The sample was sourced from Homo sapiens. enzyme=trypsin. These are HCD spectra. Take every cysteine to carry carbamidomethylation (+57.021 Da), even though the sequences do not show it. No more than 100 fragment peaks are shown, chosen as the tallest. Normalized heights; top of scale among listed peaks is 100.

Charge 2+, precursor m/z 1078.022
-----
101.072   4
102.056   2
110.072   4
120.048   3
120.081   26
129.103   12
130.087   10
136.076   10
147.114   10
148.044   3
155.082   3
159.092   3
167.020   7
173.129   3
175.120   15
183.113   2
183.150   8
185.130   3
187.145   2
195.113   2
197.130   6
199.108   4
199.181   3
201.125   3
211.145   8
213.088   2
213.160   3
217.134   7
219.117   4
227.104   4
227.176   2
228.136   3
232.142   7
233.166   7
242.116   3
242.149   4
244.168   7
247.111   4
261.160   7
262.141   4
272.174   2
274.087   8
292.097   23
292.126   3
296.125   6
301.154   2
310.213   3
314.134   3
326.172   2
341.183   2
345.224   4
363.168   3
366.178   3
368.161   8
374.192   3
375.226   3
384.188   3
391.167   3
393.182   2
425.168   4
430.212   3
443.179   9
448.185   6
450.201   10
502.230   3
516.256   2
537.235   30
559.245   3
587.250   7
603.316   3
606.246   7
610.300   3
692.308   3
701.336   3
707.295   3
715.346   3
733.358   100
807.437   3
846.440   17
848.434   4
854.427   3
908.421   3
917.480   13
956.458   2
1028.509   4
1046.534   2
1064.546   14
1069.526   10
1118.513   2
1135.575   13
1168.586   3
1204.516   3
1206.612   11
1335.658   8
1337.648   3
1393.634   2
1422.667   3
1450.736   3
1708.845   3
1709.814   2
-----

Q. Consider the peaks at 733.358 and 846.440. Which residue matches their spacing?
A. Observed difference: 113.082. Matching residue: leucine or isoleucine (L/I). Residue mass: 113.084.

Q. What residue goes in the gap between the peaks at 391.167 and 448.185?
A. The gap equals 57.018 and corresponds to glycine (G), which has a residue mass of 57.021.

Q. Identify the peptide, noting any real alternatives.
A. {"GSM[Oxidation]VGPFQEAAFALPVSGMDK": "confident, 99%"}

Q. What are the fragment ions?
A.
101.072 → immonium Q
102.056 → immonium E
120.081 → immonium F
129.103 → y1-H2O
130.087 → y1-NH3
147.114 → y1
155.082 → internal-GP
183.150 → internal-LP-CO
185.130 → internal-AL
197.130 → internal-PV
211.145 → internal-LP
219.117 → internal-M[Oxidation]V-CO
247.111 → internal-M[Oxidation]V
262.141 → y2
274.087 → b3-H2O
292.097 → b3
310.213 → internal-LPV
341.183 → internal-PVSG
363.168 → a4
384.188 → b5-CH4SO
391.167 → b4
393.182 → y3
430.212 → internal-GPFQ
448.185 → b5
450.201 → y4
502.230 → internal-PFQE
537.235 → y5
587.250 → internal-PVSGMD
692.308 → b7
715.346 → y7-H2O
733.358 → y7
846.440 → y8
854.427 → y16^2+
917.480 → y9
1046.534 → y10-H2O
1064.546 → y10
1135.575 → y11
1206.612 → y12
1335.658 → y13
1422.667 → b14

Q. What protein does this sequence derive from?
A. Peptidyl-prolyl cis-trans isomerase NIMA-interacting 4 (PIN4, Q9Y237), residues 88 to 108.

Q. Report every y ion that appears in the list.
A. y1, y2, y3, y4, y5, y7, y8, y9, y10, y11, y12, y13 and y16.